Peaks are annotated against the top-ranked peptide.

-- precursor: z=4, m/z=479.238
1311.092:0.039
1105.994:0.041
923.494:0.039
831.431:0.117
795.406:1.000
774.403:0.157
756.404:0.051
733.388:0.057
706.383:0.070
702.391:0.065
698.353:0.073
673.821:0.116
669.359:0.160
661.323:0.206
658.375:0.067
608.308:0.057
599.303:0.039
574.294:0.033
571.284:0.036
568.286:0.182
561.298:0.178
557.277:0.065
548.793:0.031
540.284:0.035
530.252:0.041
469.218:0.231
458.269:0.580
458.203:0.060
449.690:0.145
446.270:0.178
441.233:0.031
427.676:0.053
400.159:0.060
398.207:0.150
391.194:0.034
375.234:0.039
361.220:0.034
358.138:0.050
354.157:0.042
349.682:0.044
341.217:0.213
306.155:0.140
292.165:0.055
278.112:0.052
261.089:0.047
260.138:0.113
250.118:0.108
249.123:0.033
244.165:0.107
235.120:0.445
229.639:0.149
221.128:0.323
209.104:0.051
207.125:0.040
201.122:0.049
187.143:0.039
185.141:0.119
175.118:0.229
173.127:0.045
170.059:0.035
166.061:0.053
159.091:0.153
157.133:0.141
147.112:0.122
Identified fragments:
internal-SL-CO: 173.127
y1: 175.118
internal-SL: 201.122
a2: 207.125
internal-HA: 209.104
b2: 235.120
internal-ME: 261.089
internal-YK: 292.165
b3: 306.155
y6²⁺: 349.682
y3: 375.234
y7²⁺: 398.207
y4: 446.270
b4: 469.218
y5: 561.298
b5: 568.286
y10-H2O²⁺: 599.303
y10²⁺: 608.308
y11²⁺: 673.821
y6: 698.353
y7: 795.406
y8: 923.494
Peptide: PHAYVMEYKPHDASLR, probability 99%
Modifications: none; Formula: C86H128N24O24S; Calculated mass: 1912.9254 Da; Share of listed intensity explained: 45%; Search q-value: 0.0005; Specificity: one end was not made by the enzyme

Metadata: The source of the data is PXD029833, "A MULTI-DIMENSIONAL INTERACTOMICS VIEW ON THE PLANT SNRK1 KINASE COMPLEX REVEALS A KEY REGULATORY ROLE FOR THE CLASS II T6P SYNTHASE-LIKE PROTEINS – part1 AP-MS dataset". The sample is from Arabidopsis thaliana. Protein digestion was performed with trypsin.